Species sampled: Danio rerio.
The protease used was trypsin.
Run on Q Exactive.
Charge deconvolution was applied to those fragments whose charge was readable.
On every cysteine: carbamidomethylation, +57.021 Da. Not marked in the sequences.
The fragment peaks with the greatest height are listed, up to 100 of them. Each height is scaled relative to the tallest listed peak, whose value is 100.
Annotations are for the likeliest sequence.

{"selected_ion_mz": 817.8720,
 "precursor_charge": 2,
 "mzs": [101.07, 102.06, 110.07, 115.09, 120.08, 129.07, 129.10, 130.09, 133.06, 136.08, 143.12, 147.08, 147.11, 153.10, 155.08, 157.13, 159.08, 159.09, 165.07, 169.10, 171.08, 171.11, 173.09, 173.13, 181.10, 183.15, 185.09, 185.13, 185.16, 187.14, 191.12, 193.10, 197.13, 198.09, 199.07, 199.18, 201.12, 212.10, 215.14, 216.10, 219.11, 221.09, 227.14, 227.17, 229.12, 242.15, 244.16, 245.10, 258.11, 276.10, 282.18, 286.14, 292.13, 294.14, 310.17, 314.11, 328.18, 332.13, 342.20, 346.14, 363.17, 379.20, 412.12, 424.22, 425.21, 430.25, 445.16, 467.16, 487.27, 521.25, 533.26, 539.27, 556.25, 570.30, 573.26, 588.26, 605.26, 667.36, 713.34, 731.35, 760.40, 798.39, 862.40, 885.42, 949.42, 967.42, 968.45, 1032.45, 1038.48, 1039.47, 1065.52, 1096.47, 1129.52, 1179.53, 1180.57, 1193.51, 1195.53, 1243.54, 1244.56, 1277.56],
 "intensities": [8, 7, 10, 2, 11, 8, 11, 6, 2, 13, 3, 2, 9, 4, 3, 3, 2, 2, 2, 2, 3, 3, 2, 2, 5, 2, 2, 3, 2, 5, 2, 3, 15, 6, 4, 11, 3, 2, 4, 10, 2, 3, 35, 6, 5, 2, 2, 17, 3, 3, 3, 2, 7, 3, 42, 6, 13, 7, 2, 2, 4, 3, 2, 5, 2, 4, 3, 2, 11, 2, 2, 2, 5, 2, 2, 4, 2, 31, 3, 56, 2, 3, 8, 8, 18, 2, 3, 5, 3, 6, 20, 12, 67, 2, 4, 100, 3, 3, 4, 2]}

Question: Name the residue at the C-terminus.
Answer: K = lysine.

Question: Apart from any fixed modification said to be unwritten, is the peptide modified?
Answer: Yes, the peptide has acetylation on the N-terminus, oxidation on M6 and oxidation on M10.

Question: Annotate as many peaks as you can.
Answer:
- y1 +K, 147.11
- y3 +PW, 430.25
- y4 +G, 487.27
- y6 +PM[Oxidation], 731.35
- y7 +M, 862.40
- y8 +S, 949.42
- y9 +M[Oxidation], 1096.47
- y10 +P, 1193.51
- b2 +[Acetyl]-AL, 227.14
- b3 +T, 328.18
- b5 +NP, 539.27
- y1-H2O, 129.10
- y1-NH3, 130.09
- y5-CH4SO, 570.30
- y6-CH4SO, 667.36
- y8-CH4SO, 885.42
- y10-CH4SO, 1129.52
- y10-H2O++, 588.26
- b3-H2O, 310.17
- b4-H2O, 424.22
- b4-NH3, 425.21
- int(GP), 155.08
- int(LT-CO), 187.14
- int(LT-H2O), 197.13
- int(TN-H2O), 198.09
- int(NP), 212.10
- int(LT), 215.14
- int(TN), 216.10
- int(PM[Oxidation]), 245.10
- int(PM[Oxidation]S-H2O), 314.11
- int(PM[Oxidation]S), 332.13
- imm W, 159.09

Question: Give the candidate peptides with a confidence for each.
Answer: [Acetyl]-ALTNPM[Oxidation]SMPM[Oxidation]GPWK, probability 0.99